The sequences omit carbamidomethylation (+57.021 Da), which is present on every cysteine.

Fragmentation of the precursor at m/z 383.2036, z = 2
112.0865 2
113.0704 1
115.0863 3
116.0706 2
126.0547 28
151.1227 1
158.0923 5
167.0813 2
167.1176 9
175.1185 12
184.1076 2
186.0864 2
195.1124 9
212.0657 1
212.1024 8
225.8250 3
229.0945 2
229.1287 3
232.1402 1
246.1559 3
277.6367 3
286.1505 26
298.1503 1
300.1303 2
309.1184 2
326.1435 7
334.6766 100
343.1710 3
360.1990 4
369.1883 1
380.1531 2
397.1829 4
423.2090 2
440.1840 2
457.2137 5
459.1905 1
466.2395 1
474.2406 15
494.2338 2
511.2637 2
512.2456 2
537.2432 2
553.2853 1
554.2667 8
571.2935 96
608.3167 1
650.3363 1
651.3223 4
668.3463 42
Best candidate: PPPNNAR
Chance of being right: 99%
Could also be: none
Molecular formula: C32H52N12O10
Error: -0.4 ppm
Bonds covered: 6 of 6
Species: Homo sapiens
Neutral mass: 764.393 Da
Cleavage: one end was not made by the enzyme
Residues whose order the peaks leave open: none
Explained peaks: 112.0865 = imm R-NH3, 158.0923 = y1-NH3, 167.1176 = a2, 175.1185 = y1, 184.1076 = internal PN-CO, 186.0864 = internal NA, 195.1124 = b2, 212.1024 = internal PN, 229.0945 = internal NN, 229.1287 = y2-NH3, 246.1559 = y2, 277.6367 = y5-NH3(2+), 286.1505 = y5(2+), 300.1303 = internal NNA, 326.1435 = internal PNN, 334.6766 = y6(2+), 343.1710 = y3-NH3, 360.1990 = y3, 397.1829 = internal PNNA, 457.2137 = y4-NH3, 474.2406 = y4, 494.2338 = internal PPNNA, 554.2667 = y5-NH3, 571.2935 = y5, 651.3223 = y6-NH3, 668.3463 = y6

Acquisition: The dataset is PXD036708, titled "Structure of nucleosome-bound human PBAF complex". Species sampled: Homo sapiens. Sample details: strain: Expi293F; material: purified recombinant PBAF complex bound to acetylated nucleosome; treatment: DSS cross-linking with ADP-BeF3. The digesting enzyme was trypsin. Which instrument and fragmentation? Q Exactive and HCD.